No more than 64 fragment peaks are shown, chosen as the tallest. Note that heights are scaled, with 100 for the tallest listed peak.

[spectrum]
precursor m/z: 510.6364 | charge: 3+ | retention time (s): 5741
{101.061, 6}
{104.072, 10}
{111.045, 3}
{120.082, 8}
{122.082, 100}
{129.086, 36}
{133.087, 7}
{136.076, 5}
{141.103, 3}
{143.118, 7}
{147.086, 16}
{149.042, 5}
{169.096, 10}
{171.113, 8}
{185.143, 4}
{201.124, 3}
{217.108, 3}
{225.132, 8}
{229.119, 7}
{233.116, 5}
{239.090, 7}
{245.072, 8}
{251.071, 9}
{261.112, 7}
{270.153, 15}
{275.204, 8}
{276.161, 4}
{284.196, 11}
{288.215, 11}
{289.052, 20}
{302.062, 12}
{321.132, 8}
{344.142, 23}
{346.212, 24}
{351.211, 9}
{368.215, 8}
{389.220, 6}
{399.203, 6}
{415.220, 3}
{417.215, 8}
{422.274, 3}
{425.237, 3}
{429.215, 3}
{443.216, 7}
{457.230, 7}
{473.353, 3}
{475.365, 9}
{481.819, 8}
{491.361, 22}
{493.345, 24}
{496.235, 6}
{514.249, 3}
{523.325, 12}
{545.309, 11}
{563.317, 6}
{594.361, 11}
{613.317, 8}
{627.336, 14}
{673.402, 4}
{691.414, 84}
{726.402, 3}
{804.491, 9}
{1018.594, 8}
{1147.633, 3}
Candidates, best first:
1) LGIVEDVIPATFKK (confidence 0.99)
Monoisotopic mass: 1528.8865 Da
Precursor error: +0.6 ppm
Explained intensity: 38%
Cleavages seen: 11 of 13
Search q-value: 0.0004
Measured neutral mass: 1528.887 Da
Matched peaks:
imm(F): 120.082
a2: 143.118
b2: 171.113
y2: 275.204
b3: 284.196
VED internal: 344.142
y6 2+: 346.212
PATF internal: 417.215
y3: 422.274
DVIP internal: 425.237
VEDV internal: 443.216
IVED internal: 457.230
y4: 523.325
PATFK internal: 545.309
y5: 594.361
b6: 627.336
y6-H2O: 673.402
y6: 691.414
b7: 726.402
y7: 804.491
y9: 1018.594
y10: 1147.633

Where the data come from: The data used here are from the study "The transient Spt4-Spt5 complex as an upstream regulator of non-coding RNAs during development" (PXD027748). Biological source: Paramecium tetraurelia. Sample details: material: whole-cell extract; time: beginning of sexual cycle (meiosis); medium: WGP medium, then starved; extract: anti-FLAG immunoprecipitate. Protein cleavage by trypsin. Mass spectrometer used: Q Exactive.